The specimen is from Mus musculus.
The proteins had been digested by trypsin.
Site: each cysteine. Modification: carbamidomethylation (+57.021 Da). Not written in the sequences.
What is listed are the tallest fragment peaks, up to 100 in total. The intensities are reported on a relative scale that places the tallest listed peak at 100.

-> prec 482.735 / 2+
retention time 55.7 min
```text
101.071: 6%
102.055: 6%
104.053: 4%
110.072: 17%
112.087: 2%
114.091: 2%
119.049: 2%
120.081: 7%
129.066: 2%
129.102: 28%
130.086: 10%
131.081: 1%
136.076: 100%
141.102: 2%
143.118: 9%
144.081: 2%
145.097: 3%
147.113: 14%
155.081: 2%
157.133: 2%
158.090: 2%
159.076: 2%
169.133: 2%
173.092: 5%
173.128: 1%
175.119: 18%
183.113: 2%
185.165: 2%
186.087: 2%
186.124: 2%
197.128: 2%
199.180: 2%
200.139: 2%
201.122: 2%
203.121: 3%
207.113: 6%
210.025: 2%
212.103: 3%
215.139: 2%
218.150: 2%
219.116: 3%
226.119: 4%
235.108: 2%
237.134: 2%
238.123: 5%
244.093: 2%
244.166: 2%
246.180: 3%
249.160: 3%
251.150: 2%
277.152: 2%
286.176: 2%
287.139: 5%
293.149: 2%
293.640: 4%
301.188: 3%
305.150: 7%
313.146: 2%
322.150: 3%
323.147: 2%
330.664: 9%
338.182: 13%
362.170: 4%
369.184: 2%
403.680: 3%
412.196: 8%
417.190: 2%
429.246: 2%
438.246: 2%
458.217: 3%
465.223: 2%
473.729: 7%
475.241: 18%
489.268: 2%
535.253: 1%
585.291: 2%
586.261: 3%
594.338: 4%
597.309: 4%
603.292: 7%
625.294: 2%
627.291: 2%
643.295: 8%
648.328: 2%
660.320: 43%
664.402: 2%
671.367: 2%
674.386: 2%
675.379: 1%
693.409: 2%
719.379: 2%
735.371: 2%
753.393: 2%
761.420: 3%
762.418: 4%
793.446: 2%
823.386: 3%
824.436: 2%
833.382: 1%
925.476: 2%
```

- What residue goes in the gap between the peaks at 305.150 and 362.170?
  The difference is 57.020, which corresponds to glycine (G), residue mass 57.021.

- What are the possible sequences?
  [Formyl]-LYGQHYR (0.85); else anything else (0.15)

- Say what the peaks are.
  - 175.119: y1+ +R
- 338.182: y2+ +Y
- 475.241: y3+ +H
- 660.320: y5+ +GQ
- 330.664: y5++
- 823.386: y6+ +Y
- 412.196: y6++
- 305.150: b2+ +[Formyl]-LY
- 362.170: b3+ +G
- 627.291: b5+ +QH
- 158.090: y1-NH3+
- 458.217: y3-NH3+
- 585.291: y4-H2O+
- 293.640: y4-NH3++
- 643.295: y5-NH3+
- 322.150: y5-NH3++
- 403.680: y6-NH3++
- 287.139: b2-H2O+
- 114.091: a1+
- 277.152: a2+
- 473.729: precursor-H2O++
- 186.087: internal GQ
- 323.147: internal GQH
- 101.071: Q immonium
- 110.072: H immonium
- 112.087: R-NH3 immonium
- 136.076: Y immonium

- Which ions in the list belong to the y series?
  y1, y2, y3, y5 and y6.

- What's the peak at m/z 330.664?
  Ion y5++ is the peak at m/z 330.664: the last 5 residues (GQHYR), charge 2+.

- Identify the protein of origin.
  Ectonucleoside triphosphate diphosphohydrolase 2 (Entpd2, O55026), residues 228 to 234.

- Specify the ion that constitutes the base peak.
  m/z 136.076 is assigned as Y immonium, that is, the immonium ion of tyrosine.